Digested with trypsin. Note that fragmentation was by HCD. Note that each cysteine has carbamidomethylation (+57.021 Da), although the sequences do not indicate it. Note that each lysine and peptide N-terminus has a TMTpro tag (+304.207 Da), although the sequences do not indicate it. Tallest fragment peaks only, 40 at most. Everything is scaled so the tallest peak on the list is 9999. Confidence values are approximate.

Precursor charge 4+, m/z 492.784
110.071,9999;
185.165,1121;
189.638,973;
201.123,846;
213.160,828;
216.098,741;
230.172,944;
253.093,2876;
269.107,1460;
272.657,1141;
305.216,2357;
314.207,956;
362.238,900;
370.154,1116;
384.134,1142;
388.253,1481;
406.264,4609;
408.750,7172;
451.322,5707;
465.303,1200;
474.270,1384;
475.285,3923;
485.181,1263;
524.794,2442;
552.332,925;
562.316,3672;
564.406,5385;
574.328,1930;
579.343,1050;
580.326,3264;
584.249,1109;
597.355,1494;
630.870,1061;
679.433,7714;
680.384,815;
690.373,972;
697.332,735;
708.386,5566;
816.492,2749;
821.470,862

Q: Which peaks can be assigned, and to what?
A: 451.322 y1+ +K | 564.406 y2+ +L | 679.433 y3+ +D | 816.492 y4+ +H | 408.750 y4++ | 474.270 y5++ +M | 524.794 y6++ +T | 574.328 y7++ +V | 630.870 y8++ +L | 406.264 b1+ +T | 580.326 b3+ +SS | 708.386 b4+ +Q | 821.470 b5+ +L | 475.285 b2-H2O+ | 562.316 b3-H2O+ | 690.373 b4-H2O+ | 465.303 a2+ | 552.332 a3+ | 185.165 int(LV-CO) | 201.123 int(VT) | 213.160 int(LV) | 216.098 int(SQ) | 253.093 int(HD) | 269.107 int(MH) | 314.207 int(LVT) | 370.154 int(TMH) | 384.134 int(MHD) | 485.181 int(TMHD) | 110.071 imm(H) | 305.216 whole tag

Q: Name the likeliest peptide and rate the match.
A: TSSQLVTMHDLK
Conf.: 0.99
Runners-up: none

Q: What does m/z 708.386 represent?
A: Assignment for m/z 708.386: b4+, i.e. the first 4 residues (TSSQ), charge 1+.